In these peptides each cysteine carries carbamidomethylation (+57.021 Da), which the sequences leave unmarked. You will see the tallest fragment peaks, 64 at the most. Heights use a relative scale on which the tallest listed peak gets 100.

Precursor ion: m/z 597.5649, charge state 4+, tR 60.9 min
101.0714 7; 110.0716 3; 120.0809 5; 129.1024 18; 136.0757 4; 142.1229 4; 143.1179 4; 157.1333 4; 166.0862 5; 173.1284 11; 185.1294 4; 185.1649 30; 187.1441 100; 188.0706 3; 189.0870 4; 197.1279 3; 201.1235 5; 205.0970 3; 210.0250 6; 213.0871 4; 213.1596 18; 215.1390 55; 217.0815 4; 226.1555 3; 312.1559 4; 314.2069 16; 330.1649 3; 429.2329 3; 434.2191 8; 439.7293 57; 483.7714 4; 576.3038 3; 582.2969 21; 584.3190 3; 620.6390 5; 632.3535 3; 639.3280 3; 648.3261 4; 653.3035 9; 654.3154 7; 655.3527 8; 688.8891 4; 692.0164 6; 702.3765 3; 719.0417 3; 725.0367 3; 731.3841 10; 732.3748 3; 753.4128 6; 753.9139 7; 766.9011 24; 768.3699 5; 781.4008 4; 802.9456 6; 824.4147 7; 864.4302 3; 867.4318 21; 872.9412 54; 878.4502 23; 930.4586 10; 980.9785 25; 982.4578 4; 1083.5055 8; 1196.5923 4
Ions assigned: 205.0970: y1 +W | 653.3035: y4 +YRE | 781.4008: y5 +K | 878.4502: y6 +P | 439.7293: y6²⁺ | 731.3841: y11²⁺ | 766.9011: y12²⁺ +A | 824.4147: y13²⁺ +D | 872.9412: y14²⁺ +P | 582.2969: y14³⁺ | 930.4586: y15²⁺ +D | 620.6390: y15³⁺ | 980.9785: y16²⁺ +T | 654.3154: y16³⁺ | 692.0164: y17³⁺ +L | 725.0367: y18³⁺ +V | 215.1390: b2 +TL | 314.2069: b3 +V | 864.4302: y14-NH3²⁺ | 197.1279: b2-H2O | 187.1441: a2 | 185.1649: internal LV-CO | 189.0870: internal TD-CO | 213.0871: internal DP | 213.1596: internal LV | 217.0815: internal TD | 226.1555: internal PK | 312.1559: internal LTD-H2O | 330.1649: internal LTD | 429.2329: internal VLTD | 584.3190: internal PSRKD | 136.0757: immonium Y
Putative IDs:
1. TLVLTDPDAPSRKDPKYREW (confidence 99%)
Calculated mass: 2386.2281 Da
Error: +1.0 ppm
Explained intensity: 74%
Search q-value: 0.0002
Precursor neutral mass: 2386.230 Da

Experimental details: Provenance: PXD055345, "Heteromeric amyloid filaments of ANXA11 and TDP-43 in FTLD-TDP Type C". Species of origin: Homo sapiens. Protease for the digest: chymotrypsin. Data were collected with HCD fragmentation on Q Exactive Plus.